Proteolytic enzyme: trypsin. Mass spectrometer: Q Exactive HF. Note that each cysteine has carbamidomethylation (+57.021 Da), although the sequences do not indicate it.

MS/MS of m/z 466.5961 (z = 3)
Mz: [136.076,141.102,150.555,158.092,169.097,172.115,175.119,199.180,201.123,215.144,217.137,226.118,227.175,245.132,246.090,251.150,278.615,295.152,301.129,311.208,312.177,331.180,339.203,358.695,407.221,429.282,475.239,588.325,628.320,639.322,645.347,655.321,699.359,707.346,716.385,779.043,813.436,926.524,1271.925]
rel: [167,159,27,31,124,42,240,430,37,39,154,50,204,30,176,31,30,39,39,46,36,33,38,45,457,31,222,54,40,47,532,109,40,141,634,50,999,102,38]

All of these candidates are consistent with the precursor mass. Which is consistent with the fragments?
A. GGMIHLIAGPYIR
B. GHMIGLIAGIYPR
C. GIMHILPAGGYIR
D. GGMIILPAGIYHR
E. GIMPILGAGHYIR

Option D, GGMIILPAGIYHR. The matched b and y ions number 2 for A, 1 for B, 1 for C, 11 for D and 5 for E.

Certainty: 99%
Identified fragments:
136.076: imm(Y)
141.102: int. PA-CO
158.092: y(1)-NH3
169.097: int. PA
175.119: y(1)
199.180: int. II-CO
217.137: int. MI-CO
226.118: int. PAG
227.175: int. II
245.132: int. MI
246.090: b(3)
295.152: y(2)-NH3
301.129: int. YH
312.177: y(2)
339.203: int. LPAG
358.695: y(6)++
407.221: y(7)++
475.239: y(3)
588.325: y(4)
628.320: y(5)-NH3
639.322: int. PAGIYH
645.347: y(5)
699.359: y(6)-NH3
716.385: y(6)
813.436: y(7)
926.524: y(8)